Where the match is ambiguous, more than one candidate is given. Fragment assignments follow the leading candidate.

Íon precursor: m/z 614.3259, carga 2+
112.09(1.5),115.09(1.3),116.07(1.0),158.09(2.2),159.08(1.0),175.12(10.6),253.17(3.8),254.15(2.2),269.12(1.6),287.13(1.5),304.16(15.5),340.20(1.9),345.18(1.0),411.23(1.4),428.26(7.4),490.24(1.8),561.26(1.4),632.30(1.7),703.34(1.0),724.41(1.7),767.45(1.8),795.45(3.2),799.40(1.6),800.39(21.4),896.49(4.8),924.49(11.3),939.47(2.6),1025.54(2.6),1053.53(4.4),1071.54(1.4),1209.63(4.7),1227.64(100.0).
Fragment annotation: 175.12 [y1 +R]; 304.16 [y2 +E]; 561.26 [y5 +GAQ[Deamidated]]; 632.30 [y6 +A]; 703.34 [y7 +A]; 800.39 [y8 +P]; 159.08 [b2 +AS]; 428.26 [b4 +LR]; 724.41 [b8]; 795.45 [b9 +A]; 924.49 [b10 +Q[Deamidated]]; 1053.53 [b11 +E]; 158.09 [y1-NH3]; 287.13 [y2-NH3]; 939.47 [y9-NH3]; 254.15 [b3-H2O]; 411.23 [b4-NH3]; 767.45 [a9]; 896.49 [a10]; 1025.54 [a11]; 1227.64 [parent]; 112.09 [Imm-R-NH3]
Suggested sequence: ASLRPAAGAQ[Deamidated]ER
Certainty: 99%
Elemental formula: C50H86N18O18
Theoretical neutral mass: 1226.6367 Da
Precursor error: +0.4 ppm
Explained intensity: 91%
Protein match: Phycobiliprotein ApcE (apcE, P28035)
Protein positions: 687-698
Neutral mass: 1226.637 Da
Residues the ladder does not order: A1-S2, L3-R4

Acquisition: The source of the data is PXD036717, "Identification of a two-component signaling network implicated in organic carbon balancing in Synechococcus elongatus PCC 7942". organism=Synechococcus elongatus PCC 7942 = FACHB-805. Sample conditions: strain: PCC 7942; material: cells; genotype: sucrose export strain (CscB-SPS); extract: streptavidin-enriched biotinylated proteins; comparison: RpaA-APEX2 bait versus parent strain without fusion. The proteins had been digested by trypsin. Instrument of acquisition: Q Exactive. The software merged each recognised isotope cluster into one peak at charge 1.